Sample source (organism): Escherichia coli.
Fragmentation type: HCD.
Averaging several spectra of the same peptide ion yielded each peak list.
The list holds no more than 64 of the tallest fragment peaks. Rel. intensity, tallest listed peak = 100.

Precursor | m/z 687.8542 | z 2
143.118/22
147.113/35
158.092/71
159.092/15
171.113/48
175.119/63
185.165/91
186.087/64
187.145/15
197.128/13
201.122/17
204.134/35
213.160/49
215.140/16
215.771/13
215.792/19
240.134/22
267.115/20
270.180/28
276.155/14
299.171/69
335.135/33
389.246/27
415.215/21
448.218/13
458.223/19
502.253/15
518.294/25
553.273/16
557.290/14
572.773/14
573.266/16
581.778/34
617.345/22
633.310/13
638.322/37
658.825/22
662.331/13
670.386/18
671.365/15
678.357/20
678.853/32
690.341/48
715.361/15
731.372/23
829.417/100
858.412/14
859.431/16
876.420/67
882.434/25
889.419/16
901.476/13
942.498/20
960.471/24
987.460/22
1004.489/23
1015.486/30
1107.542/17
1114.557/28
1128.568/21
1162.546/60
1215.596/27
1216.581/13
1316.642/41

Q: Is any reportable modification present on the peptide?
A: Nope.

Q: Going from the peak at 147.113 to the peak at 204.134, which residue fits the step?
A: Observed 57.021, residue mass 57.021, matched to glycine (G).

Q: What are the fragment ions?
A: {"y1": 147.113, "y2": 204.134, "y4": 389.246, "y5": 518.294, "y7": 690.341, "y8": 876.420, "y11": 1162.546, "y11^2+": 581.778, "y12^2+": 638.322, "b2": 213.160, "b3": 270.180, "y8-H2O": 858.412, "y9-NH3": 987.460, "y11-H2O^2+": 572.773, "y11-NH3^2+": 573.266, "a2": 185.165, "parent-H2O^2+": 678.853, "imm(W)": 159.092}

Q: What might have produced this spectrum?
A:
#1 VLGTQWGDEGKGK: 0.99

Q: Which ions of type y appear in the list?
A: y1, y2, y4, y5, y7, y8, y11 and y12.